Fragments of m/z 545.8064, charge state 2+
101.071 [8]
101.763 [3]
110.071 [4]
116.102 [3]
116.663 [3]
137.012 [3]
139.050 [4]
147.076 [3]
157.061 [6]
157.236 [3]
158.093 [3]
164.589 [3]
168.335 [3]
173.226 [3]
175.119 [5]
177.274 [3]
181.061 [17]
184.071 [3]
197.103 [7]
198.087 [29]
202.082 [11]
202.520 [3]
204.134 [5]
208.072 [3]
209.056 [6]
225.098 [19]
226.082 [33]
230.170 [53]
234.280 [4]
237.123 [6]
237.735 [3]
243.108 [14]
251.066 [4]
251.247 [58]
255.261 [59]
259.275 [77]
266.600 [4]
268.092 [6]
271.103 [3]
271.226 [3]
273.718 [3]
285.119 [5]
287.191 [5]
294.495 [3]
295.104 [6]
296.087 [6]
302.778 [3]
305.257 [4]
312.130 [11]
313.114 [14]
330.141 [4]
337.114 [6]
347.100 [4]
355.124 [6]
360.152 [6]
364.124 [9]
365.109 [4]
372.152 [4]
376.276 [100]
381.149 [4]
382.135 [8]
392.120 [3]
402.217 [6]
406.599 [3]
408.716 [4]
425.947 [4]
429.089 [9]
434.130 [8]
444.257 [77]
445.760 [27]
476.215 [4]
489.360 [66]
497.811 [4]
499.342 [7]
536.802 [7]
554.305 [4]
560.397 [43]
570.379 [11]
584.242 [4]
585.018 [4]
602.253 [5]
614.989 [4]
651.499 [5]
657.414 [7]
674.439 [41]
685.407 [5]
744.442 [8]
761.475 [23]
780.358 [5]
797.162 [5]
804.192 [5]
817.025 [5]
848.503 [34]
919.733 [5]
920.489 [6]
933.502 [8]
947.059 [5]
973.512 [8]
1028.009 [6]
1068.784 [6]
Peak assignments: 376.276 -> y1 +K[+229.1629]; 489.360 -> y2 +L; 560.397 -> y3 +A; 674.439 -> y4 +N; 761.475 -> y5 +S; 848.503 -> y6 +S; 243.108 -> b2 +QN; 330.141 -> b3 +S; 602.253 -> b6 +SNA; 657.414 -> y4-NH3; 744.442 -> y5-NH3; 225.098 -> b2-H2O; 226.082 -> b2-NH3; 312.130 -> b3-H2O; 313.114 -> b3-NH3; 584.242 -> b6-H2O; 101.071 -> a1; 536.802 -> precursor-H2O²⁺; 360.152 -> int SSNA; 230.170 -> intact tag
What it could be:
  QNSSNALK[+229.1629]	0.99
Calculated mass: 1089.5981 Da
Bond coverage: 6 of 7
Protein: S-methyl-5'-thioadenosine phosphorylase (MGAL_10B008149, A0A8B6EJH7)
Protein positions: 237-244
Stretches of unproven order: Q1-N2

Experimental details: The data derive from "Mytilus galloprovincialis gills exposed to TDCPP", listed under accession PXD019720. The sample derives from Mytilus galloprovincialis. Proteins were subjected to digestion with trypsin. Spectra were acquired on LTQ Orbitrap Elite.